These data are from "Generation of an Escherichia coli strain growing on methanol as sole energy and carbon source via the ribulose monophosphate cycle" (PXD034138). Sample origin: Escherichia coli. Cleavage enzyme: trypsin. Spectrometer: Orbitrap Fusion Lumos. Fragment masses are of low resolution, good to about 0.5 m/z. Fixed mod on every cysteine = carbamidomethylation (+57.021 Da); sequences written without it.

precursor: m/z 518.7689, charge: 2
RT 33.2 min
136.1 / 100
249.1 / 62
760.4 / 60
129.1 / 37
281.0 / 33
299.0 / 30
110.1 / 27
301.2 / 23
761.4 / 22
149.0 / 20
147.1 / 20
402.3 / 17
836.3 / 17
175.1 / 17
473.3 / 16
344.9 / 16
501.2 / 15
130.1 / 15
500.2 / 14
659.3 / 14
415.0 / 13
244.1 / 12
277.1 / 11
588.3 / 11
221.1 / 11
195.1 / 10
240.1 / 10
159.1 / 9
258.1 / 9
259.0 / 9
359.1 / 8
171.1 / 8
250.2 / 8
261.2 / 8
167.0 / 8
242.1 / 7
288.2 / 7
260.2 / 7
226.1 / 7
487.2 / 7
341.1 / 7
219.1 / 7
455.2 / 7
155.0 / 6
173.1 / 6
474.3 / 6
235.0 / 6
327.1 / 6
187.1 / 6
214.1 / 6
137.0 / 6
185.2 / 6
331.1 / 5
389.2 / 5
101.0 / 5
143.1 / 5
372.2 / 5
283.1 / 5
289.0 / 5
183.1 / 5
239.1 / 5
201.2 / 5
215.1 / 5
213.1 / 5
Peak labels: 147.1: y1 +K, 244.1: y2 +P, 301.2: y3 +G, 402.3: y4 +T, 473.3: y5 +A, 588.3: y6 +D, 659.3: y7 +A, 760.4: y8 +T, 277.1: b2 +YI, 129.1: y1-H2O, 226.1: y2-H2O, 283.1: y3-H2O, 455.2: y5-H2O, 249.1: a2, 474.3: y5 M+1, 761.4: y8 M+1
ID: YITADATGPK - almost certain
Formula: C46H73N11O16; Calculated monoisotopic mass: 1035.5237 Da; Share of listed intensity explained: 37%; Cleavages seen: 8 of 9; Protein: Chaperone protein DnaK (dnaK, P0A6Z0); Organism: Escherichia coli; Measured neutral mass: 1035.523 Da; Peptide ends: one end was not made by the enzyme; Residues whose order the peaks leave open: Y1-I2